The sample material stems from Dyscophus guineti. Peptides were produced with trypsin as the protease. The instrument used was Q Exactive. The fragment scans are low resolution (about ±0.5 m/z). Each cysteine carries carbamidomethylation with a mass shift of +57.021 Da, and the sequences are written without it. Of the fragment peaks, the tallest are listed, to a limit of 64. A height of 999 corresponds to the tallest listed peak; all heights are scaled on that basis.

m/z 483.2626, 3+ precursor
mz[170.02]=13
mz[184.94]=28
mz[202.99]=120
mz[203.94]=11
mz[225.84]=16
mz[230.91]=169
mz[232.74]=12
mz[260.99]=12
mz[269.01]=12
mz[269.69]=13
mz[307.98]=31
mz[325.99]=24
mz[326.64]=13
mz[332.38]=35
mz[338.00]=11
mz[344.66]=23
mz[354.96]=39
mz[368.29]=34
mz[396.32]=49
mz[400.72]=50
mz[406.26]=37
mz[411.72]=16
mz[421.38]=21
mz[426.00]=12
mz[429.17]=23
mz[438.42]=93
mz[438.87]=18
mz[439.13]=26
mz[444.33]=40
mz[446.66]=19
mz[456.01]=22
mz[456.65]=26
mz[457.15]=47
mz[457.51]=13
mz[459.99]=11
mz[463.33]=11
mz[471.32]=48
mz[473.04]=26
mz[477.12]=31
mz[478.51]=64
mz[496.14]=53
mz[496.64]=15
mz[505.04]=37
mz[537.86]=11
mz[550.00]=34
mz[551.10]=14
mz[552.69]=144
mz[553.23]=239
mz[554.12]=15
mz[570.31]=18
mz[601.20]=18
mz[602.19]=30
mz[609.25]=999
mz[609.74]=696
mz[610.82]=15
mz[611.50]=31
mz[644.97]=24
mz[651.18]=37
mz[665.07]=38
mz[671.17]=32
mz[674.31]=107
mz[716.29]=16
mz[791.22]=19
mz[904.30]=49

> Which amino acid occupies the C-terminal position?
Arginine, i.e. R.

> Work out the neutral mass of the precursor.
Applying (m/z − 1.00728) × 3 yields 1446.766 Da.

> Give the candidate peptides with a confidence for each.
TELLVTGTKDNTR, 0.99

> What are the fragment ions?
ion	m/z
a2	202.99
b2	230.91
b3-H2O	325.99
y7^2+	396.32
y8-NH3^2+	438.42
b4-H2O	439.13
b4	457.15
y9^2+	496.14
y4	505.04
y10^2+	553.23
y11^2+	609.25
y12^2+	674.31

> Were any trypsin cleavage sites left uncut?
1, C-terminal to K9.